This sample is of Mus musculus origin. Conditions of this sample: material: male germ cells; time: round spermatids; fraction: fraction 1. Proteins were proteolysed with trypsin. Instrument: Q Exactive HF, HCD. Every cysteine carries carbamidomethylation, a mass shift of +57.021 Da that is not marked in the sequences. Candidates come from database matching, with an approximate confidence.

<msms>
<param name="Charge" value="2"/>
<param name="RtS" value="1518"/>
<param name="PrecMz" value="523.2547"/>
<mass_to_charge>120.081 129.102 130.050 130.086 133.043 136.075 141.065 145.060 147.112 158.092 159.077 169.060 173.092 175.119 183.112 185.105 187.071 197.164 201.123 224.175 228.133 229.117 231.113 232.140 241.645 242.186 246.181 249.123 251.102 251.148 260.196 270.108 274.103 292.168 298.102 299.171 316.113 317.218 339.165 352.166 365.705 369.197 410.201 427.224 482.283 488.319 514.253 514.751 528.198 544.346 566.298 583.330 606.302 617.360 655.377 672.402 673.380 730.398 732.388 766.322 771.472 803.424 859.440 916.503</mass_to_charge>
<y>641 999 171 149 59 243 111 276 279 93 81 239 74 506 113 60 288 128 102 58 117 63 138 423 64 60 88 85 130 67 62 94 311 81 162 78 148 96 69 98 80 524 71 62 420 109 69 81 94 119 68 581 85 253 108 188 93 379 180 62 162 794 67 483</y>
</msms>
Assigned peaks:
- 120.081: Imm-F
- 158.092: y1-NH3
- 159.077: a2
- 169.060: b2-H2O
- 175.119: y1
- 187.071: b2
- 231.113: int. FT-H2O
- 232.140: y2
- 241.645: y4++
- 249.123: int. FT
- 251.148: int. LH
- 292.168: y5++
- 298.102: b3-H2O
- 316.113: b3
- 365.705: y6++
- 369.197: y3
- 482.283: y4
- 514.253: parent-H2O++
- 514.751: parent-H2O++ 13C
- 566.298: y5-NH3
- 583.330: y5
- 730.398: y6
- 859.440: y7
Suggested sequence: EGEFTLHGR
Assignment confidence: 0.99
Chemical formula: C45H68N14O15 | Monoisotopic mass: 1044.4989 Da | Precursor mass error: -3.8 ppm | Share of listed intensity explained: 43% | Protein's organism: Mus musculus | Observed mass: 1044.495 Da